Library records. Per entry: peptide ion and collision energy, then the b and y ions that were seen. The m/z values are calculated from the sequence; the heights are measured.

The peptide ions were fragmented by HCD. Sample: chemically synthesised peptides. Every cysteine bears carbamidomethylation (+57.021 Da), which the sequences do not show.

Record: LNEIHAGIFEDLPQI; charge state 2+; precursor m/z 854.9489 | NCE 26
228.134 1 b2
260.160 3 y2
357.213 100 y3
470.297 3 y4
607.320 3 b5
620.304 8 b11^2+
676.846 3 b12^2+
678.357 4 b6
725.372 2 b13^2+
735.378 2 b7
789.402 6 b14^2+
848.462 8 b8
995.531 4 b9
1124.573 4 b10
1239.600 18 b11
1352.684 65 b12

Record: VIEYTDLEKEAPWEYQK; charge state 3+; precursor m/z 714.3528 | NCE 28
147.113 3 y1
213.160 21 b2
275.171 3 y2
342.202 5 b3
425.708 5 y6^2+
438.235 8 y3
567.277 3 y4
589.796 2 y9^2+
654.317 2 y10^2+
710.859 4 y11^2+
753.357 2 y5
768.372 5 y12^2+
818.896 14 y13^2+
850.409 20 y6
900.428 28 y14^2+
921.446 8 y7
964.949 100 y15^2+
1021.491 17 y16^2+
1050.489 7 y8
1178.584 7 y9
1220.604 1 b10
1291.642 1 b11
1307.627 4 y10
1420.711 1 y11
1535.738 1 y12

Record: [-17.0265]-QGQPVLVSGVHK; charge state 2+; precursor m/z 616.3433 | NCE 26
147.113 8 y1
169.061 3 b2
284.172 12 y2
297.119 38 b3
394.172 15 b4
440.262 7 y4
468.287 100 y9^2+
493.241 44 b5
527.294 50 y5
606.325 21 b6
626.362 47 y6
705.393 8 b7
739.446 66 y7
838.515 8 y8
935.567 40 y9
1085.574 3 b11

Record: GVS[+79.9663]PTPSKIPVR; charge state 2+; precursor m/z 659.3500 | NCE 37
157.097 5 b2
175.119 20 y1
274.187 1 y2
324.096 6 b3
371.240 38 y3
398.756 31 y7^2+
449.279 6 y8^2+
484.324 14 y4
497.806 9 y9^2+
581.305 2 y10^2+
612.419 9 y5
699.451 15 y6
796.504 100 y7
897.552 19 y8
994.604 24 y9

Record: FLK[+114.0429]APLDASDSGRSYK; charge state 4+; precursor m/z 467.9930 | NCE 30
147.113 15 y1
199.108 1 y3^2+
252.152 2 b3^2+
261.160 11 b2
287.671 3 b4^2+
336.197 14 b5^2+
349.185 20 y6^2+
397.208 7 y3
406.698 11 y7^2+
432.546 11 y12^3+
450.215 49 y8^2+
485.733 51 y9^2+
503.298 7 b3
536.937 2 y14^3+
543.247 100 y10^2+
553.309 6 y4
574.335 39 b4
599.789 21 y11^2+
610.331 10 y5
648.315 24 y12^2+
671.388 7 b5
683.833 6 y13^2+
697.363 26 y6
784.472 2 b6
812.390 20 y7
899.422 25 y8
970.459 5 y9
1085.486 4 y10

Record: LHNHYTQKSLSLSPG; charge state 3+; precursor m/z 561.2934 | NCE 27
173.092 100 y2
251.150 6 b2
260.124 9 y3
365.193 2 b3
458.759 1 y9^2+
502.252 3 b4
511.762 2 b8^2+
555.278 9 b9^2+
611.820 3 b10^2+
655.336 7 b11^2+
665.315 4 b5
711.878 5 b12^2+
755.394 25 b13^2+
766.363 2 b6
894.422 5 b7
1022.517 1 b8
1109.549 1 b9

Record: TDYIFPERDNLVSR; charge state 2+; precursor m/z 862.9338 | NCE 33
175.119 15 y1
217.082 7 b2
262.151 4 y2
361.219 1 y3
380.145 32 b3
430.241 7 y7^2+
474.303 2 y4
493.229 8 b4
543.289 8 y9^2+
588.346 22 y5
616.823 5 y10^2+
640.298 2 b5
673.365 2 y11^2+
703.373 4 y6
754.896 100 y12^2+
812.410 2 y13^2+
859.474 1 y7
1022.494 1 b8
1085.570 3 y9
1137.521 11 b9
1232.638 1 y10
1251.564 2 b10
1364.648 2 b11
1463.717 2 b12
1550.749 2 b13